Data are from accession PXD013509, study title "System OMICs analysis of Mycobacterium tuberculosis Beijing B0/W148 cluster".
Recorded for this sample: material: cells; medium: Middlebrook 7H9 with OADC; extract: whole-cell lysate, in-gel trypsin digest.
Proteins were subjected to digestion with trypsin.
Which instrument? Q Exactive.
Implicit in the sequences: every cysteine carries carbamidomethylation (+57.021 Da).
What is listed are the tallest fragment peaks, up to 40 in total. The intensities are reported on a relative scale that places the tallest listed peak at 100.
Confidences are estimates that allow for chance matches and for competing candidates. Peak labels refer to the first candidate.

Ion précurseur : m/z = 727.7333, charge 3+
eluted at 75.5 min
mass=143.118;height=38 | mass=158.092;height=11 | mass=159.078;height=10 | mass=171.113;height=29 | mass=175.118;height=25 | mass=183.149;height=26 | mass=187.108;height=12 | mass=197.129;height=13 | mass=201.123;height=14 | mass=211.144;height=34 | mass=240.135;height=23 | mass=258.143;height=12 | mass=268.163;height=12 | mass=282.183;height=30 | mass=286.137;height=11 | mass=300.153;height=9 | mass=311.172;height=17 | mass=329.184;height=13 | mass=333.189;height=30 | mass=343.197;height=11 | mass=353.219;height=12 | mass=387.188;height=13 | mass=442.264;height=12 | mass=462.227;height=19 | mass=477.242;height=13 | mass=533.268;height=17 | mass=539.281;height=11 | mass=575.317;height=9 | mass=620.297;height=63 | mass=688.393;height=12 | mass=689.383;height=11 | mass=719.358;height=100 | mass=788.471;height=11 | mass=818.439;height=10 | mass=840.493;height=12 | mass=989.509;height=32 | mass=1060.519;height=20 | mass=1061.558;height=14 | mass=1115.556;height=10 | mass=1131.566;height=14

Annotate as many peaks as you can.
143.118 a2 | 158.092 y1-NH3 | 171.113 b2 | 175.118 y1 | 183.149 int LP-CO | 187.108 int VS | 211.144 int LP | 240.135 b3-H2O | 258.143 b3 | 268.163 int GLP | 286.137 int DLG | 300.153 int ALD | 311.172 b4-H2O | 329.184 b4 | 333.189 y3 | 353.219 int PLAA | 387.188 int SALD | 442.264 b5 | 462.227 y4 | 533.268 y5 | 539.281 b6-H2O | 620.297 y6 | 719.358 y7 | 818.439 y8 | 840.493 b9 | 989.509 y10 | 1060.519 y11 | 1131.566 y12

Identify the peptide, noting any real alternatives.
AVSALDLGLPLAAGNVVSAEGTR (very strong)

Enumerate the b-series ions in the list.
b2, b3, b4, b5 and b9.

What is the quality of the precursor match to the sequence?
Taking 727.7340 as the calculated m/z, the error equals -0.9 ppm.

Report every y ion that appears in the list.
y1, y3, y4, y5, y6, y7, y8, y10, y11 and y12.

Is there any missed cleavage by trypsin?
There are none.